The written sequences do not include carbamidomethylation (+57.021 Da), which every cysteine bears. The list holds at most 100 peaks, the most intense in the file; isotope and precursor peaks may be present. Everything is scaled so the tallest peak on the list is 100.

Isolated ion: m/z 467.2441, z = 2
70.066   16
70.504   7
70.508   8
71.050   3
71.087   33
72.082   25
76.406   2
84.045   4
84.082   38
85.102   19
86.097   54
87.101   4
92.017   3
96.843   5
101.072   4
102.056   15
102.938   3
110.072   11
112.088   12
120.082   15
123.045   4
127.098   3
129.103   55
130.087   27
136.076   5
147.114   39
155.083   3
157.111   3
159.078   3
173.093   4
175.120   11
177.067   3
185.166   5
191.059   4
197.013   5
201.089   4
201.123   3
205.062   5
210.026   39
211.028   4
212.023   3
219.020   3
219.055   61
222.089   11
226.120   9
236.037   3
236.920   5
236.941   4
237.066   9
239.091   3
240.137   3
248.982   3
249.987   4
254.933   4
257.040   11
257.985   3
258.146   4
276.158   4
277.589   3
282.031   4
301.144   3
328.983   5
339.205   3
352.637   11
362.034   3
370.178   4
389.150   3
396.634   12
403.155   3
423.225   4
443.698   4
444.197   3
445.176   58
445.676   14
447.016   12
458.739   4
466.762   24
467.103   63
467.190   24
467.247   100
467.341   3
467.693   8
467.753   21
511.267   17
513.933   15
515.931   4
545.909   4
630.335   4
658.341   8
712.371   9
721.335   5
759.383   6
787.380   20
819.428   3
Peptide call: RPQEFEK
Probability correct: 85%
Chemical formula: C41H64N12O13 | Monoisotopic mass: 932.4716 Da | Error: +2.2 ppm | Backbone bonds with an ion: 3 of 6 | Residues the ladder does not order: R1-E4
Assignments:
| m/z | ion |
|---|---|
| 70.066 | immonium P |
| 84.045 | immonium E-H2O |
| 84.082 | immonium K-NH3 |
| 101.072 | immonium Q |
| 102.056 | immonium E |
| 112.088 | immonium R-NH3 |
| 120.082 | immonium F |
| 129.103 | y1-H2O |
| 130.087 | y1-NH3 |
| 147.114 | y1 |
| 258.146 | y2-H2O |
| 276.158 | y2 |
| 423.225 | y3 |
| 458.739 | prec-NH3^2 |
| 467.247 | prec^2 |
| 467.753 | prec^2 13C |
| 511.267 | b4 |
| 658.341 | b5 |
| 759.383 | y6-H2O |
| 787.380 | b6 |

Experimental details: For digestion, trypsin was used. Acquisition was done on Q Exactive.